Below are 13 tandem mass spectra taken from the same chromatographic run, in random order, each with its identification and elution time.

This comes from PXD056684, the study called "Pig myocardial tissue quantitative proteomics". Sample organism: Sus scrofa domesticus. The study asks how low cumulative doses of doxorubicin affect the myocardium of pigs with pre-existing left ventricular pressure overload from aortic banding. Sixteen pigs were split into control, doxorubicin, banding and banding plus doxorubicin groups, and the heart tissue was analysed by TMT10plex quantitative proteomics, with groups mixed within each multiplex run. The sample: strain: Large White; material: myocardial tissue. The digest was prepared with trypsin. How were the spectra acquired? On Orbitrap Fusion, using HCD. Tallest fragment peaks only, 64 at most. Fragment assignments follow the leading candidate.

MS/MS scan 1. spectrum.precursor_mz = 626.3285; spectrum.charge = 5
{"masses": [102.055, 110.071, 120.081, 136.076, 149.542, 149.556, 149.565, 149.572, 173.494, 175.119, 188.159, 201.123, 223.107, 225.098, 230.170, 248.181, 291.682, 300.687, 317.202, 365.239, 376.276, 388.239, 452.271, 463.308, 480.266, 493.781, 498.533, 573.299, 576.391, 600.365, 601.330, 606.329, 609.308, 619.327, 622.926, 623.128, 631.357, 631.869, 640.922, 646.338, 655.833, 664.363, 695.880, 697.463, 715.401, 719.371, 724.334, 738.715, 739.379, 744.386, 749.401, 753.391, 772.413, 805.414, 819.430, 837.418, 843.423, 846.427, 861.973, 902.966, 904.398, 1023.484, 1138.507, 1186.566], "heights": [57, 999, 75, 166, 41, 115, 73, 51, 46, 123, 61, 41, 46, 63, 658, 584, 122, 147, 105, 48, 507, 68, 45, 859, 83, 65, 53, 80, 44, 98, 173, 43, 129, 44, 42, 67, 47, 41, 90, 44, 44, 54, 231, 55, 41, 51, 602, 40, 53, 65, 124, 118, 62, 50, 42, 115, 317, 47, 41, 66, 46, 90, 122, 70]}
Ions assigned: 376.276: y1 +K(tmt), 463.308: y2 +S, 600.365: y3 +H, 300.687: y3++, 772.413: y5 +GD, 317.202: b1 +(tmt)-S, 480.266: b2 +Y, 609.308: b3 +E, 724.334: b4 +D, 837.418: b5 +I, 1023.484: b7 +AD, 1138.507: b8 +D, 719.371: b14+++, 843.423: b18+++, 291.682: y3-H2O++, 452.271: a2, 622.926: precursor-NH3^5, 201.123: int. TV, 225.098: int. HS, 102.055: immonium E, 110.071: immonium H, 120.081: immonium F, 136.076: immonium Y, 230.170: cleaved tag, 623.128: precursor-NH3^5 isotope
ID: (tmt)-SYEDIADDERFK(tmt)VETVGDHSK(tmt)
Match confidence: 99%
Retention time: 89.6 min

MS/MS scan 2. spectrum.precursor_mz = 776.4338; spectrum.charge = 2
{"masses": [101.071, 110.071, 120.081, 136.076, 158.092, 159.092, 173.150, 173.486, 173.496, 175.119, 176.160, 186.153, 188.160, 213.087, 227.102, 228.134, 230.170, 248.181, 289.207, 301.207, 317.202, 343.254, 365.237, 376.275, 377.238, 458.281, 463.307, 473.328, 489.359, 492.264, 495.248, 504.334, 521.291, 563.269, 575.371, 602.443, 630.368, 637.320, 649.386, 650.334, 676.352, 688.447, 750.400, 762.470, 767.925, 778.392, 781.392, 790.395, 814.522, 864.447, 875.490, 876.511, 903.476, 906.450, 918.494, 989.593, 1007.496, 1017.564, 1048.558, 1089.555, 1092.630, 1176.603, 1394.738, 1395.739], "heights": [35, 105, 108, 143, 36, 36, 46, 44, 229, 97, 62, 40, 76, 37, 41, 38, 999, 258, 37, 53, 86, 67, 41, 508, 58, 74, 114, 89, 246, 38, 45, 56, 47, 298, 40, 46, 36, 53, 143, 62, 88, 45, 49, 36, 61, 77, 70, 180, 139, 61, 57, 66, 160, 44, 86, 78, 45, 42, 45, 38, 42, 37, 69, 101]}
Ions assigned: 376.275: y1 +K(tmt), 463.307: y2 +S, 649.386: y3 +W, 762.470: y4 +L, 876.511: y5 +N, 989.593: y6 +I, 317.202: b1 +(tmt)-S, 563.269: b3 +MD, 676.352: b4 +I, 790.395: b5 +N, 903.476: b6 +L, 1089.555: b7 +W, 289.207: a1, 875.490: a6, 767.925: precursor-NH3++, 159.092: immonium W, 230.170: cleaved tag
ID: (tmt)-SMDINLWSK(tmt)
Match confidence: 99%
Retention time: 152.3 min

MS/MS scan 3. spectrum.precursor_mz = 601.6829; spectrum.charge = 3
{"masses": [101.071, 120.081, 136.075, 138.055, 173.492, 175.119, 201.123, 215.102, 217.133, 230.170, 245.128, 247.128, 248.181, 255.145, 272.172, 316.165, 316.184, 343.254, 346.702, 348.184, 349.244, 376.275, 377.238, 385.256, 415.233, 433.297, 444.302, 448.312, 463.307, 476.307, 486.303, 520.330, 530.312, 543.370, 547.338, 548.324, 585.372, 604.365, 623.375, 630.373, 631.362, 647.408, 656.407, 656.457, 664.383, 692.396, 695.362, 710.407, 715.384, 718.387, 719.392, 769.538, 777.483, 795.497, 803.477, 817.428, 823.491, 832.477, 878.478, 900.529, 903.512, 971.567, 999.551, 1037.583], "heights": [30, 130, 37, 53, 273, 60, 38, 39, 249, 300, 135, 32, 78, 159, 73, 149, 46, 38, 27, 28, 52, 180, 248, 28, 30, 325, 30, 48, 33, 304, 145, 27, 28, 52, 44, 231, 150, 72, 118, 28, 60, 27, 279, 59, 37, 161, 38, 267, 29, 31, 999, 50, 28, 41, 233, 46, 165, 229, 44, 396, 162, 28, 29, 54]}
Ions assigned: 175.119: y1 +R, 272.172: y2 +P, 385.256: y3 +L, 486.303: y4 +T, 585.372: y5 +V, 656.407: y6 +A, 803.477: y7 +F, 900.529: y8 +P, 971.567: y9 +A, 377.238: b1 +(tmt)-F, 476.307: b2 +V, 604.365: b3 +Q, 719.392: b4 +D, 832.477: b5 +L, 903.512: b6 +A, 255.145: y2-NH3, 349.244: a1, 448.312: a2, 201.123: int. VT, 217.133: int. PF-CO, 245.128: int. PF, 316.165: int. APF, 415.233: int. PFAV, 101.071: immonium Q, 120.081: immonium F, 230.170: cleaved tag
ID: (tmt)-FVQDLAPFAVTLPR
Match confidence: 99%
Retention time: 239.6 min

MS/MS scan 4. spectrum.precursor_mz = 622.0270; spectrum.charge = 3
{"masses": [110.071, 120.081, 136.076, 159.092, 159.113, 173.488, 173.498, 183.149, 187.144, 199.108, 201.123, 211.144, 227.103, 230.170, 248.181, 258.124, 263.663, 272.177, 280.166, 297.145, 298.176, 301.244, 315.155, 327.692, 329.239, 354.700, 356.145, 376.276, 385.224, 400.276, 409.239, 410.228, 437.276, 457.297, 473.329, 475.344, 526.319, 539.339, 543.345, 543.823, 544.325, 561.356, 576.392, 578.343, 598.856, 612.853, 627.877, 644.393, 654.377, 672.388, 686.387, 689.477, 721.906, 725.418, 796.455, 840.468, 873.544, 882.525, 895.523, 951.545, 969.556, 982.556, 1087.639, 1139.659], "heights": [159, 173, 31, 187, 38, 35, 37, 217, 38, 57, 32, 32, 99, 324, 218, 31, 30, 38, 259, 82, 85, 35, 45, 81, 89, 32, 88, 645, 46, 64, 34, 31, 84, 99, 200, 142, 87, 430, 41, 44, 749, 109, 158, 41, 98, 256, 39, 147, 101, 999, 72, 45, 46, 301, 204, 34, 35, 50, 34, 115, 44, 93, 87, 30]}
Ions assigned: 376.276: y1 +K(tmt), 539.339: y2 +Y, 725.418: y3 +W, 796.455: y4 +A, 895.523: y5 +V, 982.556: y6 +S, 329.239: b1 +(tmt)-V, 400.276: b2 +A, 457.297: b3 +G, 544.325: b4 +S, 672.388: b5 +Q, 882.525: b7 +PI, 969.556: b8 +S, 1139.659: b10 +VA, 354.700: y3-NH3++, 526.319: b4-H2O, 654.377: b5-H2O, 951.545: b8-H2O, 301.244: a1, 644.393: a5, 183.149: int. PI-CO, 201.123: int. IS, 211.144: int. PI, 258.124: int. AW, 280.166: int. PIS-H2O, 298.176: int. PIS, 136.076: immonium Y, 159.092: immonium W, 230.170: cleaved tag
ID: (tmt)-VAGSQPISVAWYK(tmt)
Match confidence: 99%
Retention time: 141.7 min

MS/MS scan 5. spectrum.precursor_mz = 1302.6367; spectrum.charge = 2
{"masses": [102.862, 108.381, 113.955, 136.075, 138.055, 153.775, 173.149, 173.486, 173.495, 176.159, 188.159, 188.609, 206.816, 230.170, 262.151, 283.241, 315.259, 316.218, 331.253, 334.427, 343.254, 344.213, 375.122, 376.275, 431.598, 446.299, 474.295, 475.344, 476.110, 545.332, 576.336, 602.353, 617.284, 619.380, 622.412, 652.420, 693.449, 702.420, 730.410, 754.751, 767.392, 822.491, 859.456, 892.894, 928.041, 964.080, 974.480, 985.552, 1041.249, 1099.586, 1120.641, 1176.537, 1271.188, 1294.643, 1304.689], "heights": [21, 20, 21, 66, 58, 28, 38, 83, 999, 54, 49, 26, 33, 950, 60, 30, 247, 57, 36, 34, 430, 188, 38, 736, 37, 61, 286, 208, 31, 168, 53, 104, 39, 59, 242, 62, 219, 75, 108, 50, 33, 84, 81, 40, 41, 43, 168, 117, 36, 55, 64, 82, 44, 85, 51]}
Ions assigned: 376.275: y1 +K(tmt), 475.344: y2 +V, 622.412: y3 +F, 693.449: y4 +A, 822.491: y5 +E, 985.552: y6 +Y, 343.254: b1 +(tmt)-L, 474.295: b2 +M, 545.332: b3 +A, 602.353: b4 +G, 730.410: b5 +Q, 859.456: b6 +E, 974.480: b7 +D, 315.259: a1, 446.299: a2, 702.420: a5, 136.075: immonium Y, 230.170: cleaved tag
ID: (tmt)-LMAGQEDSNGC(cam)INYEAFVK(tmt)
Match confidence: 90%
Retention time: 183.8 min

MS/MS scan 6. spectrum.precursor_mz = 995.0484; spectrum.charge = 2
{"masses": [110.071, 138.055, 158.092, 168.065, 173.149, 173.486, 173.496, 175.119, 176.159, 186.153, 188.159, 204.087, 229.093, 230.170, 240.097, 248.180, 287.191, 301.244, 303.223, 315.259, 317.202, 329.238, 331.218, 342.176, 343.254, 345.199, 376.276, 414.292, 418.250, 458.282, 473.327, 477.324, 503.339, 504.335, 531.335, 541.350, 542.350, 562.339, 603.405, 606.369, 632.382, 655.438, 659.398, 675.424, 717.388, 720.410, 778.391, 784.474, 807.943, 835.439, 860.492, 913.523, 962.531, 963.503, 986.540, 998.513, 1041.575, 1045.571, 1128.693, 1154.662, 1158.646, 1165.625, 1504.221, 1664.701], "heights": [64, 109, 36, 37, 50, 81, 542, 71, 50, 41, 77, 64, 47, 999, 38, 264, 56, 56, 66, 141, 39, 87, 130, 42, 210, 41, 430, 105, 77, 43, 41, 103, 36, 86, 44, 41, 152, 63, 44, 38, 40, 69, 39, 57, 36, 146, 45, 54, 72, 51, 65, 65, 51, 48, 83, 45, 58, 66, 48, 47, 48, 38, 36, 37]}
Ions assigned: 376.276: y1 +K(tmt), 477.324: y2 +T, 606.369: y3 +E, 720.410: y4 +N, 835.439: y5 +D, 343.254: b1 +(tmt)-I, 414.292: b2 +A, 542.350: b3 +Q, 655.438: b4 +L, 784.474: b5 +E, 913.523: b6 +E, 1041.575: b7 +Q, 1154.662: b8 +L, 315.259: a1, 986.540: precursor-NH3++, 230.170: cleaved tag
ID: (tmt)-IAQLEEQLDNETK(tmt)
Match confidence: 99%
Retention time: 143.8 min

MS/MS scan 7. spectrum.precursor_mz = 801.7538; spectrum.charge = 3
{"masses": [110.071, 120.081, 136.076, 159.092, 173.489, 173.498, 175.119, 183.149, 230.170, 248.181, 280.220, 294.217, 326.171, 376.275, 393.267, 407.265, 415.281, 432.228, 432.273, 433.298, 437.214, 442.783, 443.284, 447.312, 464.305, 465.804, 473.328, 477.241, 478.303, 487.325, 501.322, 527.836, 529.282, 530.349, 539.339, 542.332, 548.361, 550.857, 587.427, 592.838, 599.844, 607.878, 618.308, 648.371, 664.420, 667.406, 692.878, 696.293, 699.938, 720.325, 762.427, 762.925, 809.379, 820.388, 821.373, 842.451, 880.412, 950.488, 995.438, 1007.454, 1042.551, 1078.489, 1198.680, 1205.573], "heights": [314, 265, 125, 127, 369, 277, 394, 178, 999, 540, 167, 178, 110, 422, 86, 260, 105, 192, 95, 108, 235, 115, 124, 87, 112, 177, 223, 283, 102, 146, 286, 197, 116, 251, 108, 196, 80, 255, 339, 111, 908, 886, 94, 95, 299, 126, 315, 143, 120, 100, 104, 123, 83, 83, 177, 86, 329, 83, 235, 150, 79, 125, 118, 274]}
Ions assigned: 175.119: y1 +R, 437.214: y3 +FD, 696.293: y6 +SGD, 809.379: y7 +L, 880.412: y8 +A, 995.438: y9 +D, 1205.573: y11 +PI, 587.427: b1 +(tmt)-K(tmt), 294.217: b1++, 407.265: b3++ +PE, 442.783: b4++ +A, 478.303: b5++ +A, 542.332: b6++ +Q, 1198.680: b7 +D, 599.844: b7++, 648.371: b8++ +P, 762.427: b10++ +ID, 326.171: int. DPI, 120.081: immonium F, 230.170: cleaved tag, 443.284: b4++ isotope, 762.925: b10++ isotope
ID: (tmt)-K(tmt)PEAAQDPIDALSGDFDR
Match confidence: 99%
Retention time: 133.9 min

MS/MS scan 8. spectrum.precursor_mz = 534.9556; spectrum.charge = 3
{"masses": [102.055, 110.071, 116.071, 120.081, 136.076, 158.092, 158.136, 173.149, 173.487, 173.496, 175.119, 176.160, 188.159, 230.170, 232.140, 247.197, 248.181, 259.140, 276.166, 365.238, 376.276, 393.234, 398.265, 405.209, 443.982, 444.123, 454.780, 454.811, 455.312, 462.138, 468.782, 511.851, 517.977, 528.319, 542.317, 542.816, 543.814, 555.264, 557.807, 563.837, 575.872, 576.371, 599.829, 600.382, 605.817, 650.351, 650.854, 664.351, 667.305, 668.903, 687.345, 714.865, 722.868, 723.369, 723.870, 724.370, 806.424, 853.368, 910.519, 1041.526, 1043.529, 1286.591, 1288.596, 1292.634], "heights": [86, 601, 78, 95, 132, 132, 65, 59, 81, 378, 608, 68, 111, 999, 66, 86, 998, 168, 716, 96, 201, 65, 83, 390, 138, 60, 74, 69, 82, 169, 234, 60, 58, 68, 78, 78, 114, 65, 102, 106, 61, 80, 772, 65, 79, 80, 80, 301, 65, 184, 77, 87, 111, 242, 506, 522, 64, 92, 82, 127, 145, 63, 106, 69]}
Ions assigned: 175.119: y1 +R, 276.166: y2 +T, 405.209: y3 +E, 667.305: y5 +FD, 853.368: y7 +GE, 605.817: y8++ +K(tmt), 393.234: b1 +(tmt)-Y, 468.782: b4++ +K(tmt)GE, 542.317: b5++ +F, 599.829: b6++ +D, 664.351: b7++ +E, 158.092: y1-NH3, 259.140: y2-NH3, 365.238: a1, 102.055: immonium E, 120.081: immonium F, 136.076: immonium Y, 230.170: cleaved tag, 542.816: b5++ isotope
ID: (tmt)-YK(tmt)GEFDETR
Match confidence: 99%
Retention time: 36.6 min

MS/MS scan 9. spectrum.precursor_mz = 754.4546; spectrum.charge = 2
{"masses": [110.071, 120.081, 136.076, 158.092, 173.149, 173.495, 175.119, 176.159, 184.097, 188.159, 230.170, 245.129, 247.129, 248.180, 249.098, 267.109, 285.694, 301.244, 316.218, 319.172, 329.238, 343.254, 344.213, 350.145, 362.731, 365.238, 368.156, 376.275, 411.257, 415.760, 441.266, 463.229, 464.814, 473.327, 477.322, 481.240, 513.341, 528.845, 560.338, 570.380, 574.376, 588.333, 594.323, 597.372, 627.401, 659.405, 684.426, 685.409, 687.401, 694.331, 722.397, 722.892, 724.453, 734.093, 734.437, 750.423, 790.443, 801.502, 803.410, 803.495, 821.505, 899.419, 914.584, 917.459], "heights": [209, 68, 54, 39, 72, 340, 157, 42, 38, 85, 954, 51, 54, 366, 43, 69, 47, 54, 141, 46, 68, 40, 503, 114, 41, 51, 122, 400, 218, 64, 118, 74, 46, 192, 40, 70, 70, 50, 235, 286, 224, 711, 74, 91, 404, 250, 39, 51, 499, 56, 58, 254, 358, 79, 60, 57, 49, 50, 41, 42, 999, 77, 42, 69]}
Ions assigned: 376.275: y1 +K(tmt), 473.327: y2 +P, 570.380: y3 +P, 627.401: y4 +G, 724.453: y5 +P, 362.731: y5++, 821.505: y6 +P, 411.257: y6++, 344.213: b1 +(tmt)-N, 441.266: b2 +P, 588.333: b3 +F, 687.401: b4 +V, 316.218: a1, 560.338: a3, 659.405: a4, 245.129: int. PF, 120.081: immonium F, 230.170: cleaved tag
ID: (tmt)-NPFVPPGPPK(tmt)
Match confidence: 99%
Retention time: 98.3 min

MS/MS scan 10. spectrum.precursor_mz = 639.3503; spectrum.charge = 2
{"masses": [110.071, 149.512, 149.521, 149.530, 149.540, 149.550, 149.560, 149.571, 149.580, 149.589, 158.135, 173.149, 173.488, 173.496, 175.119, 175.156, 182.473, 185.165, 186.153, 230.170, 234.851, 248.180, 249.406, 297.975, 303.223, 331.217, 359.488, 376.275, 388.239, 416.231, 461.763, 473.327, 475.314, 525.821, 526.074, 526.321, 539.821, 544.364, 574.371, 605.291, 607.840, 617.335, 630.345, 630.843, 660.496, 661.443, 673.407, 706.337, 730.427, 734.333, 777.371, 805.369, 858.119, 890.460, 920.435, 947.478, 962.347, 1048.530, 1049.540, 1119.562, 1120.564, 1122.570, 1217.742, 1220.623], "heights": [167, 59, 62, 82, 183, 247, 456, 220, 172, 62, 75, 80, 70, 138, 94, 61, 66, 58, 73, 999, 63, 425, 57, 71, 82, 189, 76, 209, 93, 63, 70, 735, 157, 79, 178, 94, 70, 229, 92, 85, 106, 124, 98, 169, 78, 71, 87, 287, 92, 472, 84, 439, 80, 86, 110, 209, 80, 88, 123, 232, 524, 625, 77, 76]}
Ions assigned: 376.275: y1 +K(tmt), 473.327: y2 +P, 544.364: y3 +A, 673.407: y4 +E, 730.427: y5 +G, 890.460: y6 +C(cam), 947.478: y7 +G, 331.217: b1 +(tmt)-T, 388.239: b2 +G, 605.291: b4 +C(cam)G, 734.333: b5 +E, 805.369: b6 +A, 303.223: a1, 706.337: a5, 777.371: a6, 630.345: precursor-H2O++, 230.170: cleaved tag
ID: (tmt)-TGC(cam)GEAPK(tmt)
Match confidence: 99%
Retention time: 19.1 min

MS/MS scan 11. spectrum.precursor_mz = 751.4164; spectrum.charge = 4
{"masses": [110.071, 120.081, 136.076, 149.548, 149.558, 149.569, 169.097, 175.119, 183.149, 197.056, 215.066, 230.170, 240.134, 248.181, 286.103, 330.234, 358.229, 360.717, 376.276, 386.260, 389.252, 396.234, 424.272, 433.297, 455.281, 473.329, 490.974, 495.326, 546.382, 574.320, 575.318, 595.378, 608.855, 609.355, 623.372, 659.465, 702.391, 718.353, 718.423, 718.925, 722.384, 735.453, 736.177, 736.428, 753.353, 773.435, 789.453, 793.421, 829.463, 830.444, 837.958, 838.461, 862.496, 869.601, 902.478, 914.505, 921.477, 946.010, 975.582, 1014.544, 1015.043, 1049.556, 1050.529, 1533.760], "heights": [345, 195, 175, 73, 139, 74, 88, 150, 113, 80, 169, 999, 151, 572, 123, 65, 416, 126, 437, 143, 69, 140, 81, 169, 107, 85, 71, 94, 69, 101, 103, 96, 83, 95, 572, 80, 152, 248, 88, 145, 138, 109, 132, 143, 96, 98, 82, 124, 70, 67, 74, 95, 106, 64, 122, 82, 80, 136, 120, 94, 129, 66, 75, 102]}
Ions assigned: 175.119: y1 +R, 389.252: y3 +LT, 575.318: y5 +GE, 722.384: y6 +F, 793.421: y7 +A, 921.477: y8 +Q, 1050.529: y9 +E, 1533.760: y14, 946.010: y15++ +K(tmt), 1014.544: y16++ +H, 358.229: b2 +(tmt)-GA, 455.281: b3 +P, 623.372: b5 +PA, 862.496: b8 +PAA, 975.582: b9 +L, 735.453: b11++ +HK(tmt), 330.234: a2, 595.378: a5, 240.134: int. APA, 110.071: immonium H, 120.081: immonium F, 230.170: cleaved tag, 1015.043: y16++ isotope
ID: (tmt)-GAPPAPAALHK(tmt)PEASVEQAFGELTR
Match confidence: 99%
Retention time: 135.8 min

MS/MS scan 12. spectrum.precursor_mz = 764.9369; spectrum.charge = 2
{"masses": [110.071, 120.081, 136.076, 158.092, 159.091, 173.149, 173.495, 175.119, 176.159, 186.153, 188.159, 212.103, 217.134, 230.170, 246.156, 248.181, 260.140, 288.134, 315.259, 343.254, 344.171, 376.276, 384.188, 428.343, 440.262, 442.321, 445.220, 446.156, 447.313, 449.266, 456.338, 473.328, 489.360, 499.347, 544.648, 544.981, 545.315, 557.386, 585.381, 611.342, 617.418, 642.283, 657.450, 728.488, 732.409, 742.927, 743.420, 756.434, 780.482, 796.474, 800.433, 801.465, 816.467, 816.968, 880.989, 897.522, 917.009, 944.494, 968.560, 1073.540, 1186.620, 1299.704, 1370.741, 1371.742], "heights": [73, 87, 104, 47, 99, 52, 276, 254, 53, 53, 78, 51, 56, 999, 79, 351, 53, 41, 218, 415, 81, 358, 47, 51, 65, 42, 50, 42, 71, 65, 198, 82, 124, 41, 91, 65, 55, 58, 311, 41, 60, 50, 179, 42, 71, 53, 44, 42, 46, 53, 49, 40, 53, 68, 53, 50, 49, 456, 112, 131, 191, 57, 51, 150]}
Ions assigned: 175.119: y1 +R, 944.494: y8, 1073.540: y9 +E, 1186.620: y10 +I, 343.254: b1 +(tmt)-L, 456.338: b2 +I, 585.381: b3 +E, 796.474: b5 +PN, 897.522: b6 +T, 968.560: b7 +A, 158.092: y1-NH3, 344.171: y2-NH3, 445.220: y3-NH3, 315.259: a1, 428.343: a2, 557.386: a3, 384.188: int. PNTA, 159.091: immonium W, 230.170: cleaved tag
ID: (tmt)-LIEPNTAVTWR
Match confidence: 99%
Retention time: 123.7 min

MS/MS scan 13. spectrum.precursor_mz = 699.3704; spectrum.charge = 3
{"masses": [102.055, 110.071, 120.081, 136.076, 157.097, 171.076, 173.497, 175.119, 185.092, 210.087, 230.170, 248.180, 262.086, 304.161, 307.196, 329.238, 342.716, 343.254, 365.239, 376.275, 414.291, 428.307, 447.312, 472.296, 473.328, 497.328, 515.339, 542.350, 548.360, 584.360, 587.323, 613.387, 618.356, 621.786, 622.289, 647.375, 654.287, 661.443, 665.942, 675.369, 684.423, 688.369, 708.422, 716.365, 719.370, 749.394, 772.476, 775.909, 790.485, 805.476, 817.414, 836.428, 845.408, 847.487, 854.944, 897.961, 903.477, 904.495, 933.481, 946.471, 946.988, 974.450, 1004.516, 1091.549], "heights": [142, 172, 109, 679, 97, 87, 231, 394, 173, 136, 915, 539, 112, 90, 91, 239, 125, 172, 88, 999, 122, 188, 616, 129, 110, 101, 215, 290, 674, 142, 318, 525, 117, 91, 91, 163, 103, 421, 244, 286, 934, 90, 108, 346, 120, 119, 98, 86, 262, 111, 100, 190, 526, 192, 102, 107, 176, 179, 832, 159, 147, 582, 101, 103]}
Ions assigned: 175.119: y1 +R, 618.356: y6, 749.394: y7 +M, 836.428: y8 +S, 933.481: y9 +P, 1004.516: y10 +A, 1091.549: y11 +S, 414.291: b2 +(tmt)-AL, 542.350: b3 +Q, 613.387: b4 +A, 684.423: b5 +A, 847.487: b6 +Y, 136.076: immonium Y, 230.170: cleaved tag
ID: (tmt)-ALQAAYGTSAPSMTSAALR
Match confidence: 98%
Likely interfering peptide: (tmt)-LEDEEEM(ox)NAELTAK(tmt), 3+, precursor 699.35. Ions: 376.275: y1, 447.312: y2, 472.296: b2, 548.360: y3, 587.323: b3, 661.443: y4, 716.365: b4, 790.485: y5, 845.408: b5, 974.450: b6
Retention time: 109.5 min